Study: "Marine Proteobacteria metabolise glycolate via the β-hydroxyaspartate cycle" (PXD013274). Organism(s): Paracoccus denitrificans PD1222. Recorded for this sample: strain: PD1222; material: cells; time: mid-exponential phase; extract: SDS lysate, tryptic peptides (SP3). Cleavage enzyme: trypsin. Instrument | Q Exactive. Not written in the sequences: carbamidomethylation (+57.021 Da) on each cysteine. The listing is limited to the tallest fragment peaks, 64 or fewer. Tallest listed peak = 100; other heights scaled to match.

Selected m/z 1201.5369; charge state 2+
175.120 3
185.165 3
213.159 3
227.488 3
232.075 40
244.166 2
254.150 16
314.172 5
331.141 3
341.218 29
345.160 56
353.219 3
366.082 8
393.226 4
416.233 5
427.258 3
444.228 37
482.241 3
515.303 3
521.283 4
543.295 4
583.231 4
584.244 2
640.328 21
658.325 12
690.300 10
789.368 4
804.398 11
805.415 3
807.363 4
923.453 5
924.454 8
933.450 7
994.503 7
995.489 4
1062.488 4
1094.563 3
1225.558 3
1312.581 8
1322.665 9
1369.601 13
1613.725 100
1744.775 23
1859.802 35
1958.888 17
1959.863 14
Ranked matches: {"ACIVVDMPFGSYEEGPEQAFR": "high, 90%"}
Error: -5.3 ppm | Bond coverage: 15 of 20 | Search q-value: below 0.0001 | From protein: 3-methyl-2-oxobutanoate hydroxymethyltransferase (panB, A1B2L0) | Residues: 84-104 | Organism: Paracoccus denitrificans | Observed mass: 2401.059 Da | Residues the ladder does not order: A1-C2, P8-F9, G15-E17, A19-F20
Assigned peaks: 175.12 = y1 | 393.23 = y3 | 521.28 = y4 | 804.40 = y7 | 933.45 = y8 | 1062.49 = y9 | 1225.56 = y10 | 1312.58 = y11 | 1369.60 = y12 | 1613.73 = y14 | 807.36 = y14^2 | 1744.78 = y15 | 1859.80 = y16 | 1958.89 = y17 | 232.08 = b2 | 345.16 = b3 | 444.23 = b4 | 543.30 = b5 | 658.33 = b6 | 789.37 = b7 | 416.23 = a4 | 515.30 = a5 | 185.17 = internal IV-28 | 213.16 = internal IV | 314.17 = internal VVD | 427.26 = internal IVVD